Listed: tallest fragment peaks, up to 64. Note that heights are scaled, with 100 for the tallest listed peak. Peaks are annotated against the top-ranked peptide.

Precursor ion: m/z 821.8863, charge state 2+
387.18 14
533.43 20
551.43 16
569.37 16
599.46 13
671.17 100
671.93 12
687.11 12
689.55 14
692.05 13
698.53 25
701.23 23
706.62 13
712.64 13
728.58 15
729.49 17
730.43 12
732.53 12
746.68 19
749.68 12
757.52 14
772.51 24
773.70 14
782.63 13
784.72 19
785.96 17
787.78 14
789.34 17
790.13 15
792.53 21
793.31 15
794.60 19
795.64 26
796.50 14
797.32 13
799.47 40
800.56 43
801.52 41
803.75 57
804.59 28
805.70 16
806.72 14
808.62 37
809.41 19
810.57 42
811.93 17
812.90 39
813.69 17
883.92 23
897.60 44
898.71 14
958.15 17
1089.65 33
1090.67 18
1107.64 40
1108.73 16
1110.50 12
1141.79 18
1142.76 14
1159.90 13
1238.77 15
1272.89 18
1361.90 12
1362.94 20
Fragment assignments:
b5-H2O: 599.46
y12 2+: 701.23
y6-NH3: 712.64
b6-H2O: 728.58
b6-NH3 or y6: 729.49
b6: 746.68
b7-H2O: 799.47
b7-NH3: 800.56
precursor-H2O 2+: 812.90
y8: 897.60
y8 isotope: 898.71
y10: 1141.79
y10 isotope: 1142.76
b11: 1238.77
y11: 1272.89
Proposed peptide: ELQMDEAPPQVEEK
Confidence: 99%
Explained intensity: 25% | Backbone bonds with an ion: 5 of 13 | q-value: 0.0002 | Species: Selaginella moellendorffii | Order not shown by the fragments: E1-L2, D5-E6, A7-V11, E12-K14

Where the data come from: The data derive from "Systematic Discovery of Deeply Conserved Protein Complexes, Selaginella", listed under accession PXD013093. Species of origin: Selaginella moellendorffii. Sample conditions: run type: fraction series; material: green tissue; extract: native protein extract, size exclusion chromatography; fraction: SEC fraction 05. Digestion enzyme: trypsin. Instrument used: Orbitrap Fusion Lumos. The fragment scans are low resolution (about ±0.5 m/z).